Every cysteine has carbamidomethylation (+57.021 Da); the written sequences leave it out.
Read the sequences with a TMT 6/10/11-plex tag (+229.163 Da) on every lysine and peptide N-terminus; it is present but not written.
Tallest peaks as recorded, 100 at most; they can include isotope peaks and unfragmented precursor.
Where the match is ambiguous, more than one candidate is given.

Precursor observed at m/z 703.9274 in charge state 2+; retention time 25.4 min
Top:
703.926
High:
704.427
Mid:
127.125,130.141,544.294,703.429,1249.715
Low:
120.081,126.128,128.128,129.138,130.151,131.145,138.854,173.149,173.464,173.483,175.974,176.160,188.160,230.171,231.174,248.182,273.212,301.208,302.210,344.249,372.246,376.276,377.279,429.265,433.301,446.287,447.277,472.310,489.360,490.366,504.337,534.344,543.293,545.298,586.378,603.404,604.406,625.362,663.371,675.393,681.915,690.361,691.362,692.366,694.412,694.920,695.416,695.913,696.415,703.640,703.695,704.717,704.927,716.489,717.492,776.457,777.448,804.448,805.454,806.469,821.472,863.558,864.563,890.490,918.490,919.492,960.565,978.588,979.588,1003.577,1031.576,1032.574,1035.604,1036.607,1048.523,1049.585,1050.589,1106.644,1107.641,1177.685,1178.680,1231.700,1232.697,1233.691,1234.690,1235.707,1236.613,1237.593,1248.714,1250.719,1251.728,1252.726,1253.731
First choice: AAGDFINIK (confidence 99%)
PTMs: only the fixed ones
Molecular formula: C59[13C]8H109N13[15N]2O17
Precursor mass error: +4.8 ppm
Explained intensity: 84%
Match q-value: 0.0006
Organism: Chlamydomonas reinhardtii
Precursor neutral mass: 1405.840 Da
Specificity: one end was not made by the enzyme
Marked peaks: Imm-F = 120.081, reporter = 126.128, reporter = 127.125, reporter = 128.128, reporter = 129.138, reporter = 130.141, reporter = 131.145, cleaved tag = 230.171, cleaved tag isotope = 231.174, a1 = 273.212, b1 = 301.208, b1 isotope = 302.210, a2 = 344.249, b2 = 372.246, y1 = 376.276, y1 isotope = 377.279, b3 = 429.265, y2 = 489.360, y2 isotope = 490.366, b4 = 544.294, b4 isotope = 545.298, y3-17 = 586.378, y3 = 603.404, y3 isotope = 604.406, a5 = 663.371, b5 = 691.362, b5 isotope = 692.366, precursor-18^2 = 694.920, precursor-17^2 = 695.416, precursor-17^2 isotope = 695.913, precursor-17^2 2nd isotope = 696.415, precursor^2 = 703.926, precursor^2 isotope = 704.427, precursor^2 2nd isotope = 704.927, y4 = 716.489, y4 isotope = 717.492, a6 = 776.457, b6 = 804.448, b6 isotope = 805.454, y5 = 863.558, y5 isotope = 864.563, a7 = 890.490, b7 = 918.490, b7 isotope = 919.492, y6 = 978.588, y6 isotope = 979.588, a8 = 1003.577, b8 = 1031.576, b8 isotope = 1032.574, y7 = 1035.604, y7 isotope = 1036.607, y8 = 1106.644, y8 isotope = 1107.641

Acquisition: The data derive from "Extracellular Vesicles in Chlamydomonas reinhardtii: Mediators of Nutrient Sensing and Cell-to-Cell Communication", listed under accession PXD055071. Sample source (organism): Chlamydomonas reinhardtii. The sample: material: extracellular vesicles from culture medium. Enzyme: trypsin. The mass spectrometer used was Orbitrap Fusion, with HCD as the fragmentation method.